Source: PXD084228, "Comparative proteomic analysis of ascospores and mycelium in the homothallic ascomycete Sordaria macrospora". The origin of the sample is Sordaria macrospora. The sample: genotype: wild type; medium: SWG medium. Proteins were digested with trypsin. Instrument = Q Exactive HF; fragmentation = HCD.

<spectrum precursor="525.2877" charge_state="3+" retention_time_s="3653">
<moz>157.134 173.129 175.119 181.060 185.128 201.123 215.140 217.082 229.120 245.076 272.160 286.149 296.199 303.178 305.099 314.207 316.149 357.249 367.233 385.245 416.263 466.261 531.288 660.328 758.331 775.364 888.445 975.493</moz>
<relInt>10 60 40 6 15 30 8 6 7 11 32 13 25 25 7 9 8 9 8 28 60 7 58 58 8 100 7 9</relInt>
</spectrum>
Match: LSLAITSLDEDLQR 0.99
Monoisotopic mass: 1572.8359 Da
Mass error: +3.4 ppm
Intensity explained: 96%
Cleavages seen: 10 of 13
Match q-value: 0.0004
Protein match: NAD-specific glutamate dehydrogenase (SMACR_01896, A0A8S8ZTD9)
Location: 1000-1013
Precursor neutral mass: 1572.841 Da
Order taken from the database: L1-S2, I5-S7
Matched peaks: [(175.119, "y1"), (303.178, "y2"), (416.263, "y3"), (531.288, "y4"), (660.328, "y5"), (775.364, "y6"), (888.445, "y7"), (201.123, "b2"), (314.207, "b3"), (385.245, "b4"), (286.149, "y2-NH3"), (758.331, "y6-NH3"), (296.199, "b3-H2O"), (367.233, "b4-H2O"), (173.129, "a2"), (357.249, "a4"), (157.134, "int(LA-CO)"), (185.128, "int(LA)"), (215.140, "int(IT)"), (217.082, "int(DE-CO)"), (229.120, "int(LD)"), (245.076, "int(DE)"), (272.160, "int(SLA)"), (316.149, "int(SLD)")]